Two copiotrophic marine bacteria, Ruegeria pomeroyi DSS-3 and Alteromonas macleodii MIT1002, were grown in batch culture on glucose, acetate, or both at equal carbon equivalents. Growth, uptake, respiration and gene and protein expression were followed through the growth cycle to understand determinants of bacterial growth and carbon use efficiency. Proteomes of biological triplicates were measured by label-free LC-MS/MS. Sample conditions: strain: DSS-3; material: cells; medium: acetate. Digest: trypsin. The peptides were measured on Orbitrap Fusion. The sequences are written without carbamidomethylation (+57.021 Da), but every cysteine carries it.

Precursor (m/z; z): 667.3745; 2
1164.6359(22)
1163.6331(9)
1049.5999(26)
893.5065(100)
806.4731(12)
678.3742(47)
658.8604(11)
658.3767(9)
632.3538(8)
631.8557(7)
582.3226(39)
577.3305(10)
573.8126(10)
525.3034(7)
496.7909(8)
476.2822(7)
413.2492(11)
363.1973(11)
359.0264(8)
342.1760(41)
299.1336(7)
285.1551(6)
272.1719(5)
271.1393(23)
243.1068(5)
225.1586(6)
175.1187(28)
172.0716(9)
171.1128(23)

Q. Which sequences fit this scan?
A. AVNGVSKTTITSR
Confidence in the match: 99%

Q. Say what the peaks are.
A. 175.1187 (y1), 363.1973 (y3), 476.2822 (y4), 577.3305 (y5), 678.3742 (y6), 806.4731 (y7), 893.5065 (y8), 496.7909 (y9(2+)), 1049.5999 (y10), 525.3034 (y10(2+)), 1163.6331 (y11), 582.3226 (y11(2+)), 631.8557 (y12(2+)), 171.1128 (b2), 285.1551 (b3), 342.1760 (b4), 573.8126 (y11-17(2+)), 658.3767 (precursor-18(2+)), 658.8604 (precursor-17(2+)), 172.0716 (int NG), 271.1393 (int VNG), 632.3538 (y12(2+) M+1)

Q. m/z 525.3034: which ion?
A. The signal at m/z 525.3034 is annotated y10(2+): the last 10 residues (GVSKTTITSR), charge 2+.

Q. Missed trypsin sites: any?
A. Number missed: 1, directly after K7.

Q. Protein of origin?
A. Outer membrane porin (SPO3430, Q5LMY2, Ruegeria pomeroyi), residues 48 to 60.